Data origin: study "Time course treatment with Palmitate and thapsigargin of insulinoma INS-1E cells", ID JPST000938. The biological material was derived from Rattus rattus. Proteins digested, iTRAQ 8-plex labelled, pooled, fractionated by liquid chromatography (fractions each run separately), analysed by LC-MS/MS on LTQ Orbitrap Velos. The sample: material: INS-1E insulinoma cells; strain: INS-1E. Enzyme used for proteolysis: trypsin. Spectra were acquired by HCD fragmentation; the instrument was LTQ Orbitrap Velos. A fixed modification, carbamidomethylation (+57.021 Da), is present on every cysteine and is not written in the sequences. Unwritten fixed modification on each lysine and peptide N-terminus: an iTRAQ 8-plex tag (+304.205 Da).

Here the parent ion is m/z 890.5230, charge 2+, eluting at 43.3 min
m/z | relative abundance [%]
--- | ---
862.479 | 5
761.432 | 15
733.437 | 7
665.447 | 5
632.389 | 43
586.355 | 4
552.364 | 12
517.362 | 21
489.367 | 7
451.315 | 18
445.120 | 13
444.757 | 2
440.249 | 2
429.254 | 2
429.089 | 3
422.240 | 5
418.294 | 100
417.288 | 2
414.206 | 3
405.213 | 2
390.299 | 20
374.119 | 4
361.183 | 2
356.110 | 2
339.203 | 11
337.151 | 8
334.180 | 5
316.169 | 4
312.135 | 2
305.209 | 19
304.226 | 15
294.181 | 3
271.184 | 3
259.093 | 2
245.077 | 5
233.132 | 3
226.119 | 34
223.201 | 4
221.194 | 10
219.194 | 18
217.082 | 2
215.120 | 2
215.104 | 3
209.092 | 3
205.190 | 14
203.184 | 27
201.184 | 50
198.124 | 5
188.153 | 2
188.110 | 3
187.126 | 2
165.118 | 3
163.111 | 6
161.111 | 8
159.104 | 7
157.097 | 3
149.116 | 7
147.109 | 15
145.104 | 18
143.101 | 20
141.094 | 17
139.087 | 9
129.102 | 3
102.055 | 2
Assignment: LVDEEPQLTK (confidence 0.90)
Elemental formula: C65[13C]14H134N18[15N]2O25 | Calculated mass: 1779.0239 Da | Bond coverage: 7 of 9 | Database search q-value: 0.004 | Measured neutral mass: 1779.031 Da
Fragment annotation: 451.315 y1+ +K, 552.364 y2+ +T, 665.447 y3+ +L, 418.294 b1+ +L, 517.362 b2+ +V, 632.389 b3+ +D, 761.432 b4+ +E, 390.299 a1+, 489.367 a2+, 733.437 a4+, 339.203 internal PQL, 356.110 internal DEE-H2O, 374.119 internal DEE, 440.249 internal PQLT, 102.055 imm E, 305.209 intact tag